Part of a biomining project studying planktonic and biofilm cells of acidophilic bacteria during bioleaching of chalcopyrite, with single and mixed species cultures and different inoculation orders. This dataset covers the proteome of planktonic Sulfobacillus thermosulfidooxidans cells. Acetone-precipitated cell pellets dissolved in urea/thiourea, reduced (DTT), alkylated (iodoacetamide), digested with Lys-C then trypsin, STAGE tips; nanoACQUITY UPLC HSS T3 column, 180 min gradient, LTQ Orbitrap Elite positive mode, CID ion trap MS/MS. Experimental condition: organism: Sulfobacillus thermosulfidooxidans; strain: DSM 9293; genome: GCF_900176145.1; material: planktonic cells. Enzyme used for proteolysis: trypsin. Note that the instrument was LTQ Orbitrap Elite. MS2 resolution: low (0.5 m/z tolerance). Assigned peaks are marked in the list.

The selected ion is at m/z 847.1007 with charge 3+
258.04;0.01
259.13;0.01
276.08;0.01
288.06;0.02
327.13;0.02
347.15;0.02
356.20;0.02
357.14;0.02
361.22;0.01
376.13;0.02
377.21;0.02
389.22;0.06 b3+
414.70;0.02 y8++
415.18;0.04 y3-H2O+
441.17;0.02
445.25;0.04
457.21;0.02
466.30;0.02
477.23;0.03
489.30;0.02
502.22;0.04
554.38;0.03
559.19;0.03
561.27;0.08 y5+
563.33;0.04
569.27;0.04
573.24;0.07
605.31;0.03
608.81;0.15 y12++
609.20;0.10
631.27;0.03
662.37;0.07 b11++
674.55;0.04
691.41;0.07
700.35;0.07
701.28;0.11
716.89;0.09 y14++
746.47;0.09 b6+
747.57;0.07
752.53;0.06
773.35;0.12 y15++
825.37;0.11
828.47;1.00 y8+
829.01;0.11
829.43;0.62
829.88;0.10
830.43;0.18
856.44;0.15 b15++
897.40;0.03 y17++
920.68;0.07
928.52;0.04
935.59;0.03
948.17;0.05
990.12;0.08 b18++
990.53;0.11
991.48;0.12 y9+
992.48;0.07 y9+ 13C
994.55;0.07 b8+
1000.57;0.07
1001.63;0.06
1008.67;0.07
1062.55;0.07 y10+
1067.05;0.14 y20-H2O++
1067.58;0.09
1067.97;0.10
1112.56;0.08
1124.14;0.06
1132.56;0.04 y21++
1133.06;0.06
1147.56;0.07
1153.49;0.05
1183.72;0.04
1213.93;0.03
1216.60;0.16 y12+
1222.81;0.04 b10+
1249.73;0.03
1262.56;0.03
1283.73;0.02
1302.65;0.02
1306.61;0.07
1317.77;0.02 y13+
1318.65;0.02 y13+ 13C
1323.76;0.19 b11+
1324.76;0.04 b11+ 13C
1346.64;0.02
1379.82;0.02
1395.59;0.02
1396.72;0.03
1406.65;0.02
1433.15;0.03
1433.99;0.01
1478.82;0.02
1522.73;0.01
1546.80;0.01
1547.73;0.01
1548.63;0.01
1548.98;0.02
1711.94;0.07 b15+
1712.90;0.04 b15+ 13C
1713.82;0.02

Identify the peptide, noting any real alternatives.
FQLPLFTFIDTPGAYPGIGAEER
Assignment confidence: very strong, 99%

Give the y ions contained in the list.
y5, y8, y9, y10, y12, y13, y14, y15, y17 and y21.